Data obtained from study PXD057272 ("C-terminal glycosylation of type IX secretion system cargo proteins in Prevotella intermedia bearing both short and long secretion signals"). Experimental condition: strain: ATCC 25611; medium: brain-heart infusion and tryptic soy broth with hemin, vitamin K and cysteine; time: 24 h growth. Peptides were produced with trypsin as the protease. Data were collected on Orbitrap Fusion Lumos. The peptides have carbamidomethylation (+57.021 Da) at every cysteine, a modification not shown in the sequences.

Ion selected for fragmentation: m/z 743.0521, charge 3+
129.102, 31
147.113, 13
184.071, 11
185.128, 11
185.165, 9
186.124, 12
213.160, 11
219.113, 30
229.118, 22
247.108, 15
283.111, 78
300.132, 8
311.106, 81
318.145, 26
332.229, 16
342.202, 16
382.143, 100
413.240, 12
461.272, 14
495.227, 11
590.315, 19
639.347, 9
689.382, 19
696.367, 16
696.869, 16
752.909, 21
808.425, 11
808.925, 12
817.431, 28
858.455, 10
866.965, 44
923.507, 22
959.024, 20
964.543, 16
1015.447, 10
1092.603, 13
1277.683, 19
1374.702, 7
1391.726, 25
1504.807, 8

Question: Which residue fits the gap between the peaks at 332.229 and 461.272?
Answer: Gap: 129.043 | Match: glutamate (E) | Residue mass: 129.043

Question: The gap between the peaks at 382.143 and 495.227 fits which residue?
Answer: Observed 113.084, residue mass 113.084, matched to leucine or isoleucine (L/I).

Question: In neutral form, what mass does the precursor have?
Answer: M = (m/z − 1.00728) × 3 = 2226.134 Da.

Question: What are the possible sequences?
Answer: M(ox)YAIVEINGQQFKVEEGKK
ID confidence: secure
Alternative assignments: nothing close

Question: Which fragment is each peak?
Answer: 129.10: y1-H2O; 147.11: y1; 185.13: int(AI); 185.17: int(IV-CO); 186.12: int(GK); 213.16: int(IV); 229.12: int(VE); 247.11: b2-CH4SO; 283.11: a2; 300.13: int(NGQ); 311.11: b2; 318.15: b3-CH4SO; 332.23: y3; 342.20: int(IVE); 382.14: b3; 413.24: int(AIVE); 461.27: y4; 495.23: b4; 590.32: y5; 639.35: y11++; 689.38: y6; 696.37: y12++; 696.87: y12++ 13C; 752.91: y13++; 808.43: y14-H2O++; 808.93: y14-NH3++; 817.43: y14++; 858.46: y15-NH3++; 866.97: y15++; 923.51: y16++; 959.02: y17++; 964.54: y8; 1092.60: y9; 1277.68: y11; 1374.70: y12-NH3; 1391.73: y12; 1504.81: y13

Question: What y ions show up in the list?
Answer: y1, y3, y4, y5, y6, y8, y9, y11, y12, y13, y14, y15, y16 and y17.